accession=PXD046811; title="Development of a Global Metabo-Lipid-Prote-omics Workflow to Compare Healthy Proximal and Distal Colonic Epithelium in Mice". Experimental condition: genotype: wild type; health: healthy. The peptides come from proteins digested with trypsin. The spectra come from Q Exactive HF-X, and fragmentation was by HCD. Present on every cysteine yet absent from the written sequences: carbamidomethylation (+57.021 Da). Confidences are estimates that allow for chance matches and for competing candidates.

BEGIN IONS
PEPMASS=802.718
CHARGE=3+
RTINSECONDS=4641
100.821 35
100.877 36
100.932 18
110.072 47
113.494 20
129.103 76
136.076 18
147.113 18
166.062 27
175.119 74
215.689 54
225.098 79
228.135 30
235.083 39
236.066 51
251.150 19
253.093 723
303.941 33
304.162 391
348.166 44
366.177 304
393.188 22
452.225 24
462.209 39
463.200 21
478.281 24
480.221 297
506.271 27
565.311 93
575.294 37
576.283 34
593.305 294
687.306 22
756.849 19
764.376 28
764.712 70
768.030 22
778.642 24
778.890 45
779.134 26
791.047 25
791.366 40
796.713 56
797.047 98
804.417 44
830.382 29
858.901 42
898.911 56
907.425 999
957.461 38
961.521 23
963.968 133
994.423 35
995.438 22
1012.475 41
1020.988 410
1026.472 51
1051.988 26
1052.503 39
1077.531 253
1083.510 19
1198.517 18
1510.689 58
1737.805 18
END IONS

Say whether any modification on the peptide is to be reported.
No.

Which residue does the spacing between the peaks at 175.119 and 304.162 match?
Spacing 129.043 -> glutamate (E), residue mass 129.043.

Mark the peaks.
y16++ at 907.425, b2 at 253.093, y18++ at 1020.988, y2 at 304.162, b3 at 366.177, b4 at 480.221, b5 at 593.305, y19++ at 1077.531, y17++ at 963.968, p-NH3+++ at 797.047, a5 at 565.311, a2 at 225.098, y1 at 175.119, y20+++ M+1 at 764.712, y16-NH3++ at 898.911, p-H2O+++ at 796.713, immonium H at 110.072, b3-H2O at 348.166, y15++ at 858.901, y18-NH3++ at 1012.475, b4-H2O at 462.209, b2-H2O at 235.083, b5-H2O at 575.294, b5-NH3 at 576.283, int. IN at 228.135, y14++ at 830.382, y20+++ at 764.376, b19++ at 1051.988, a4 at 452.225, int. HINL at 478.281, y6 at 687.306, int. HI at 251.150, y13++ at 756.849

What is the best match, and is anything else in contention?
DHINLPGFCGQNPLRGPNDER, 0.99